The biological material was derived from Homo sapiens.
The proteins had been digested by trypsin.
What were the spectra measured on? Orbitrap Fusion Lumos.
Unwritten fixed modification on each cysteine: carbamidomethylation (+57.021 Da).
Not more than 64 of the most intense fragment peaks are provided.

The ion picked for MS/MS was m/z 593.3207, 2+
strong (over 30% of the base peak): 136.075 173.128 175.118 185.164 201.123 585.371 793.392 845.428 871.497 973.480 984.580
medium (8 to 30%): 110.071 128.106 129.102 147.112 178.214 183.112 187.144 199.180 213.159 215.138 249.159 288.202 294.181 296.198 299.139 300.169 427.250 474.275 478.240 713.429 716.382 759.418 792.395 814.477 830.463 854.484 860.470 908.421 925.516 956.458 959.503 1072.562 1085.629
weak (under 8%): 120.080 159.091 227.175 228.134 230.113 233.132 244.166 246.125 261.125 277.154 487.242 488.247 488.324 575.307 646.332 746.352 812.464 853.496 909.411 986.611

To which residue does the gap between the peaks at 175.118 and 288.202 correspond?
The distance between the peaks is 113.084, which fits the residue mass of leucine or isoleucine (L/I), 113.084.

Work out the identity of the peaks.
973.480  y7
185.164  a2
845.428  y6
175.118  y1
288.202  y2
478.240  y7-H2O++
956.458  y7-NH3
716.382  y5
213.159  b2
159.091  W immonium
487.242  y7++

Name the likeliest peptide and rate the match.
LVQENQWLR, probability 0.99

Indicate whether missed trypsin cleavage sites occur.
Missed sites: 0.

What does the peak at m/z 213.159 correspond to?
The peak at m/z 213.159 is the ion b2, which here means the first 2 residues (LV), charge 1+.

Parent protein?
Kinesin light chain 2 (KLC2, Q9H0B6), residues 102 to 110.

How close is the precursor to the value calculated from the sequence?
Error -2.8 ppm vs. calculated m/z 593.3224.